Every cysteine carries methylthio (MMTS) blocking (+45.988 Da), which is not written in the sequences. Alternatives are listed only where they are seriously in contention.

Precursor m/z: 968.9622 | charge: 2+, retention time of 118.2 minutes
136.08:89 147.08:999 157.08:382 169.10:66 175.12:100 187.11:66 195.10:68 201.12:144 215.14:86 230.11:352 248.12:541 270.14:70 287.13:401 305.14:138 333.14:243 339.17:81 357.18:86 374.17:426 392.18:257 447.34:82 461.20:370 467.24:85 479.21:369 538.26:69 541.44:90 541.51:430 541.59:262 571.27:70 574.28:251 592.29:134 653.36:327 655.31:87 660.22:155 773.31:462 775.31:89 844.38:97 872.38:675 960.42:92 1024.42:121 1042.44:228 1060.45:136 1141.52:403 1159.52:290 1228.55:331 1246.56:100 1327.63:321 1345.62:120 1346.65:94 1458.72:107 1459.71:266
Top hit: YEHDDIVSTVSVLSSGTQ, probability 0.99
Mods: none; Taxon: Homo sapiens; Measured neutral mass: 1935.910 Da
Matched peaks: 136.08 Imm-Y; 147.08 y1+; 169.10 int VS-H2O; 187.11 int VS; 201.12 int TV; 230.11 y2-H2O+; 248.12 y2+; 287.13 y3-H2O+; 305.14 y3+; 333.14 int SSGT; 374.17 y4-H2O+; 392.18 y4+; 461.20 y5-H2O+; 479.21 y5+; 571.27 b10-H2O++; 574.28 y6-H2O+; 592.29 y6+; 660.22 b5+; 773.31 b6+; 844.38 a7+; 872.38 b7+; 1042.44 b9-H2O+; 1060.45 b9+; 1141.52 b10-H2O+; 1159.52 b10+; 1228.55 b11-H2O+; 1246.56 b11+; 1327.63 b12-H2O+; 1345.62 b12+; 1458.72 b13+

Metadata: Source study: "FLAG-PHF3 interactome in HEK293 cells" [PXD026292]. Sample organism: Homo sapiens. The proteins underwent trypsin digestion. MS2 spectra: HCD, acquired on Q Exactive.